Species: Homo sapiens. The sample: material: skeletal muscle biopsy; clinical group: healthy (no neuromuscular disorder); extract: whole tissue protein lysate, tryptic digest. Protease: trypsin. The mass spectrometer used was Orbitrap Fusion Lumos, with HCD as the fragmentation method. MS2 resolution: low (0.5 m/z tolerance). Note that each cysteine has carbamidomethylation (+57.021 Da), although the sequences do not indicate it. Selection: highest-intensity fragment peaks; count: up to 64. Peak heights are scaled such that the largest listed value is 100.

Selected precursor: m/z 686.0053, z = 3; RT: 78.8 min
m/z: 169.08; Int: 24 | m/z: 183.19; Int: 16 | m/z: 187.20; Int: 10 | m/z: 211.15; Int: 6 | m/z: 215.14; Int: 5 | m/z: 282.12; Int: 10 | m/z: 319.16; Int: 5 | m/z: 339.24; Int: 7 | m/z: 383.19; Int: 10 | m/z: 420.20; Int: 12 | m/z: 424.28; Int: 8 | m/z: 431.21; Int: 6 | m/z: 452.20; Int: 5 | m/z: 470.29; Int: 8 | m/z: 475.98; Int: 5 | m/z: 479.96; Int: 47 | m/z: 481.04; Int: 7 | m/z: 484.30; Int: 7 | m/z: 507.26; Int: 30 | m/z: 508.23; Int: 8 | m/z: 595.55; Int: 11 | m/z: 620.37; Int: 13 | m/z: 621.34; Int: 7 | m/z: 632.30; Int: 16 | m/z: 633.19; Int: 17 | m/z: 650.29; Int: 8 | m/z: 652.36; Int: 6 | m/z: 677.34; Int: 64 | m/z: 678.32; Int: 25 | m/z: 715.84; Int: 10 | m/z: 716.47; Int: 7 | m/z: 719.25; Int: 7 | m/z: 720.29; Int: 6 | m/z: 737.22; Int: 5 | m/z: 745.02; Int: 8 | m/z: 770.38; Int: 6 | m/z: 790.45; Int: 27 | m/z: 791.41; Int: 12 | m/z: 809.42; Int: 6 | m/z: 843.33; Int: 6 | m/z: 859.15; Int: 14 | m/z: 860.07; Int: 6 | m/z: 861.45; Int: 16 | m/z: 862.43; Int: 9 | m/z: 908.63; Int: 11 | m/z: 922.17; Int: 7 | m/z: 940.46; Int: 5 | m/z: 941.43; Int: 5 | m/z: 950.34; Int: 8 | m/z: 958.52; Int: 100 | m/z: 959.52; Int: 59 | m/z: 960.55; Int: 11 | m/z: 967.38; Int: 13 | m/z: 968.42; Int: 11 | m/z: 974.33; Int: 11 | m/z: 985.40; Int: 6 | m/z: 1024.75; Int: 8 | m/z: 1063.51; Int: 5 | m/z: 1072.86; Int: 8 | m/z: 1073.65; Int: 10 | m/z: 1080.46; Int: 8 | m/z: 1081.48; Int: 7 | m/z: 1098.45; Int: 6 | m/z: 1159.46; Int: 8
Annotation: 319.16 is y3+ +SGR, 420.20 is y4+ +T, 507.26 is y5+ +S, 620.37 is y6+ +L, 677.34 is y7+ +G, 339.24 is y7++, 790.45 is y8+ +L, 861.45 is y9+ +A, 431.21 is y9++, 958.52 is y10+ +P, 479.96 is y10++, 187.20 is b4++, 650.29 is b6+ +NY, 737.22 is b7+ +S, 985.40 is b9+ +FT, 1098.45 is b10+ +I, 215.14 is y2-NH3+, 940.46 is y10-H2O+, 632.30 is b6-H2O+, 633.19 is b6-NH3+, 719.25 is b7-H2O+, 967.38 is b9-H2O+, 1080.46 is b10-H2O+, 508.23 is y5+ iso1, 621.34 is y6+ iso1, 678.32 is y7+ iso1, 791.41 is y8+ iso1, 862.43 is y9+ iso1, 959.52 is y10+ iso1
Peptide matches:
- EDAGNYSFTIPALGLSTSGR (99%)
Molecular formula: C89H138N24O32; Precursor mass error: +1.5 ppm; Share of listed intensity explained: 65%; Protein: Titin (TTN, Q8WZ42); Protein positions: 2420-2439; Species: Homo sapiens; Observed mass: 2054.994 Da; Stretches of unproven order: E1-G4, N5-Y6, F8-T9, S18-R20